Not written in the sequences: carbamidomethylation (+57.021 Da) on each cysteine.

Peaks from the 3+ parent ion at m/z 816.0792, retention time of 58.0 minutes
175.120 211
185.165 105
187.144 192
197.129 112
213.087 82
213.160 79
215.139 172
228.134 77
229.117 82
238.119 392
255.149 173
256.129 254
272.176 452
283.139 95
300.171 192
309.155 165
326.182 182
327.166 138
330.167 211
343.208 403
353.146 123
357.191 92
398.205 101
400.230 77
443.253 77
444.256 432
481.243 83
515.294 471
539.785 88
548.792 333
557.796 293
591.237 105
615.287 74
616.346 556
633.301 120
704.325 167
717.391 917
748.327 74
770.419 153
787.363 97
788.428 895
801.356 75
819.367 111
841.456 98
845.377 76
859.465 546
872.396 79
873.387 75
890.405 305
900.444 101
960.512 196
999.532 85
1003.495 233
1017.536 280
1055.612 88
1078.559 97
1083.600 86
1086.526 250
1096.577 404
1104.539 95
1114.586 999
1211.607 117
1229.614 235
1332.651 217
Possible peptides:
1. WLGFEDAALTIDPGTAATTATPAR | 0.99
PTMs: none
Precursor error: -0.7 ppm
Matched intensity: 85%
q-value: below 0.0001
Taxon: Frankia alni
Observed mass: 2445.216 Da
Stretches of unproven order: W1-L2, F4-E5, P22-A23
Peak annotations: y1 (175.120), LT-CO internal (187.144), LT-H2O internal (197.129), DP internal (213.087), LT internal (215.139), ID internal (229.117), PGT-H2O internal (238.119), PGT internal (256.129), a2 (272.176), b2 (300.171), y3-NH3 (326.182), PGTA internal (327.166), TID internal (330.167), y3 (343.208), b3 (357.191), PGTAA internal (398.205), LTID internal (443.253), y4 (444.256), y5 (515.294), y12-H2O(2+) (548.792), y12(2+) (557.796), y6 (616.346), b5 (633.301), y7 (717.391), b6 (748.327), y8-H2O (770.419), y8 (788.428), b7-H2O (801.356), b7 (819.367), y9-H2O (841.456), y9 (859.465), b8-H2O (872.396), b8 (890.405), y10 (960.512), y11-H2O (999.532), b9 (1003.495), y11 (1017.536), b10-H2O (1086.526), y12-H2O (1096.577), b10 (1104.539), y12 (1114.586), y13-H2O (1211.607), y13 (1229.614), b12 (1332.651)

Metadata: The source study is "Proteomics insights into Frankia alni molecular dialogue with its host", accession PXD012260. The sample derives from Frankia alni ACN14a. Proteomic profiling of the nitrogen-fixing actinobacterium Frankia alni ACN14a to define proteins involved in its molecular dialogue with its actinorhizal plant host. The sample: strain: ACN14a. Digested with trypsin. Instrument for these spectra: Q Exactive.